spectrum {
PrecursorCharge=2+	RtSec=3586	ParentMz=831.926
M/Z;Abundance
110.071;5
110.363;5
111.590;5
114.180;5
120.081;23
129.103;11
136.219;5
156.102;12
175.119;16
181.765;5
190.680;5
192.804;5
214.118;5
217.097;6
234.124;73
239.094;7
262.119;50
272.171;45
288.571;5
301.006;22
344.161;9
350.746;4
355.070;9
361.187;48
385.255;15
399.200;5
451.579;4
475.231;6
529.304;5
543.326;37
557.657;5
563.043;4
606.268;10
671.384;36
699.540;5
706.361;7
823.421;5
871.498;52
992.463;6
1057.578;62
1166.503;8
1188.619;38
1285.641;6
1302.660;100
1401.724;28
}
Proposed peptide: NFVNMWK(+72.02)QGTLPR
Conf.: 90%
PTMs: lactylation on K7 | Formula: C75H115N21O20S | Monoisotopic mass: 1661.8348 Da | Matched intensity: 80% | Measured neutral mass: 1661.837 Da | Order not shown by the fragments: N1-F2, G9-T10
Fragment assignments:
120.081 imm. F
175.119 y1
214.118 int VN
234.124 a2
262.119 b2
272.171 y2
344.161 b3-NH3
361.187 b3
385.255 y3
475.231 b4
543.326 y5
606.268 b5
671.384 y6
871.498 y7
992.463 b7
1057.578 y8
1188.619 y9
1285.641 y10-NH3
1302.660 y10
1401.724 y11

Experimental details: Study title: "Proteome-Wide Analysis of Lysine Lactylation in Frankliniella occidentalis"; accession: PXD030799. Material from Frankliniella sp. BIOUG14947-G11 was analysed. The sample: material: whole insect; extract: anti-lactyllysine immunoaffinity enrichment. Proteins were digested with trypsin. MS instrument: Q Exactive HF | fragmentation: HCD.